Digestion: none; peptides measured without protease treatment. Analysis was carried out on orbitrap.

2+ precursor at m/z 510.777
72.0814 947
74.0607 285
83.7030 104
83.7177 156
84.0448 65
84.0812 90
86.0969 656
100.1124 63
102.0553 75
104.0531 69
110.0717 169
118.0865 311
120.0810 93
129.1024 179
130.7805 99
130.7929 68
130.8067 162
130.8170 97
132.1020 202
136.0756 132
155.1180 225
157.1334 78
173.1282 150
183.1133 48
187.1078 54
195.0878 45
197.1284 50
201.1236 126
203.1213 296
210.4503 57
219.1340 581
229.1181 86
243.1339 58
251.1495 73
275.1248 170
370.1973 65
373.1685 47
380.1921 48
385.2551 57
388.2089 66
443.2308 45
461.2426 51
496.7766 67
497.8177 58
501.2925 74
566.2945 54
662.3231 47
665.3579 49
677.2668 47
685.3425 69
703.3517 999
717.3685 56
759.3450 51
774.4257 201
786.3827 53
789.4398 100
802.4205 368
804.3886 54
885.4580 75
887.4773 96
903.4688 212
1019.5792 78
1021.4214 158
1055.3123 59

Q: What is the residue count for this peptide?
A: Length: 9 residues.

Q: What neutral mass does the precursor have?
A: In daltons, 1019.539, from (m/z − 1.00728) × 2.

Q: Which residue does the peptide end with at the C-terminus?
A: Valine (V)

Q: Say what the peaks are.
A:
y1 +V: 118.0865
y2 +T: 219.1340
b2 +HH: 275.1248
b3 +L: 388.2089
b4 +L: 501.2925
b4²⁺: 251.1495
b6 +SD: 703.3517
b7 +V: 802.4205
b8 +T: 903.4688
y2-H2O: 201.1236
b3-H2O: 370.1973
b6-H2O: 685.3425
b8-H2O: 885.4580
b8-H2O²⁺: 443.2308
a7: 774.4257
immonium V: 72.0814
immonium T: 74.0607
immonium L/I: 86.0969
immonium H: 110.0717

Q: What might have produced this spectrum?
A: HHLLSDVTV, secure

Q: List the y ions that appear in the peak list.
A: y1 and y2.